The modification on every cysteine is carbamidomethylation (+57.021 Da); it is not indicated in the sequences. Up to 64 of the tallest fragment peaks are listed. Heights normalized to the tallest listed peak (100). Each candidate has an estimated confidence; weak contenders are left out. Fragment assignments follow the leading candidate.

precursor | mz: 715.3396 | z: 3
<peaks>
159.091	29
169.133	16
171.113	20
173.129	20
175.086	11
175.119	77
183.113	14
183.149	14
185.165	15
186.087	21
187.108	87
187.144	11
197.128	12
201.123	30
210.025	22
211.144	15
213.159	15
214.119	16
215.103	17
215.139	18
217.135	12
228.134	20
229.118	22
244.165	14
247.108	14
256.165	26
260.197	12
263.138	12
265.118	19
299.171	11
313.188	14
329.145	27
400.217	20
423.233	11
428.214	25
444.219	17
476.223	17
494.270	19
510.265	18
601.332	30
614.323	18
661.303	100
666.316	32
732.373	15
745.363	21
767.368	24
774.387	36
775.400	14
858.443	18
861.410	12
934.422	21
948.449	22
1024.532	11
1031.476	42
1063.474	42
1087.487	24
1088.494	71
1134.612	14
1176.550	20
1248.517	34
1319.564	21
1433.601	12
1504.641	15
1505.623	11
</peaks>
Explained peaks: 175.119 y1, 476.223 y3, 661.303 y5, 774.387 y6, 934.422 y7, 1031.476 y8, 1088.494 y9, 1248.517 y10, 1319.564 y11, 1433.601 y12, 1504.641 y13, 215.103 b2, 329.145 b4, 428.214 b5, 187.108 a2, 400.217 a5, 171.113 int(IG), 185.165 int(VL-CO), 186.087 int(AN), 213.159 int(VL), 214.119 int(VGG), 256.165 int(GVV), 299.171 int(LAN), 313.188 int(VGGV), 159.091 immonium W
Match: DVGGVVLANACGPCIGQWDR [99%]
Modifications: only the fixed ones | Elemental formula: C90H142N28O29S2 | Theoretical neutral mass: 2142.9939 Da | Precursor mass error: +1.4 ppm | Backbone bonds with an ion: 14 of 19 | Observed mass: 2142.997 Da | Order not fixed by the main ion series: D1-V2, V6-L7, G16-Q17, W18-D19

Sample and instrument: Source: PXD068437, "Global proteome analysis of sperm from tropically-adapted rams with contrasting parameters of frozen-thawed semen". Sample origin: Ovis aries. Sample details: strain: hair sheep. Enzyme: trypsin. Instrument: Q Exactive Plus.